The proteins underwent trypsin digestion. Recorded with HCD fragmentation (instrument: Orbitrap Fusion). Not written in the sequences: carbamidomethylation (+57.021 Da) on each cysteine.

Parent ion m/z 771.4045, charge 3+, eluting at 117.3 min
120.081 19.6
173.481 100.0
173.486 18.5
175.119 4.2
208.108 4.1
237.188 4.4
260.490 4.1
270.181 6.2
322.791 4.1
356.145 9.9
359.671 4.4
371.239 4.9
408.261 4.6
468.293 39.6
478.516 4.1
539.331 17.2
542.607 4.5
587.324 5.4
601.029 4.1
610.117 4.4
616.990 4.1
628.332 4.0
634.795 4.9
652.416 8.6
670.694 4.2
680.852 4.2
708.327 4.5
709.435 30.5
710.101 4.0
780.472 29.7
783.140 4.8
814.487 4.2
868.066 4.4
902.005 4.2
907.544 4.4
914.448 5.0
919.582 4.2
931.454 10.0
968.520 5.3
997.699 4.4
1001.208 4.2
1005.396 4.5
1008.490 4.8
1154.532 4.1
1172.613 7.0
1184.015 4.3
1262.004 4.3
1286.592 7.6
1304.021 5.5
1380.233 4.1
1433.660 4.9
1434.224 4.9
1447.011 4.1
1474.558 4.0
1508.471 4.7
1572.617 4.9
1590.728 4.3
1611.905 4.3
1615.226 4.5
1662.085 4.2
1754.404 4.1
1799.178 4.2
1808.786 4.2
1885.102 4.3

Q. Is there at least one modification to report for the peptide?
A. None to report.

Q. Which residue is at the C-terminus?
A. R (arginine).

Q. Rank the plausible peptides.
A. MATLGLDQTPEEFVAGLAPPVR (high)

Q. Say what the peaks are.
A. 120.081 = Imm-F, 175.119 = y1, 356.145 = int PEE, 371.239 = y3, 468.293 = y4, 539.331 = y5, 587.324 = b6, 652.416 = y6, 709.435 = y7, 780.472 = y8, 931.454 = b9, 1286.592 = b12, 1433.660 = b13

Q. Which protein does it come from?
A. Uncharacterized protein (CHLRE_09g416350v5, A8J513), residues 14 to 35.

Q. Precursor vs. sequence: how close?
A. Expected m/z 771.4033; deviation +1.5 ppm.

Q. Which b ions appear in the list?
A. b6, b9, b12 and b13.

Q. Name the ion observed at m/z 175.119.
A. mz=175.119; ion=y1; description=the last residue (R), charge 1+